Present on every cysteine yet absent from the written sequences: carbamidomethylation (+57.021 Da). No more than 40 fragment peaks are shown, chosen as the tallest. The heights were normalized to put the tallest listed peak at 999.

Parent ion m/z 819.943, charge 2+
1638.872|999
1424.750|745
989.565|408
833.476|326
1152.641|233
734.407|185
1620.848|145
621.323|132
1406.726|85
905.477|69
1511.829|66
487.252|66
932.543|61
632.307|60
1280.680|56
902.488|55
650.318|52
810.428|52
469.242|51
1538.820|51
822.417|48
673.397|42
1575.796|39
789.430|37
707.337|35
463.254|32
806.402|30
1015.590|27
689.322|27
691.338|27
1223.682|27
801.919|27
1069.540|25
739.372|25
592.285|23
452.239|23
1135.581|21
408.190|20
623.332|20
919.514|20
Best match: TIGSGAYGVVISATNTK
Confidence in the match: near certain
Modifications: none | Chemical formula: C71H119N19O25 | Matched intensity: 82% | Residues whose order the peaks leave open: T1-I2, G3-S4, S12-A13, T14-K17
Fragment matches:
- 1638.872: precursor
- 1424.750: y15
- 989.565: y10
- 833.476: y8
- 1152.641: y11
- 734.407: y7
- 621.323: y6
- 1406.726: y15-H2O
- 905.477: b10
- 487.252: b6
- 932.543: y9
- 632.307: b7-H2O
- 1280.680: y13
- 650.318: b7
- 469.242: b6-H2O
- 707.337: b8
- 463.254: y4
- 806.402: b9
- 689.322: b8-H2O
- 1223.682: y12

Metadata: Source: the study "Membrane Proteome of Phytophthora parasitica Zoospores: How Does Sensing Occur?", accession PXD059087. In terms of species, the sample is from Phytophthora nicotianae. Digest: trypsin. Note that the instrument was timsTOF Pro.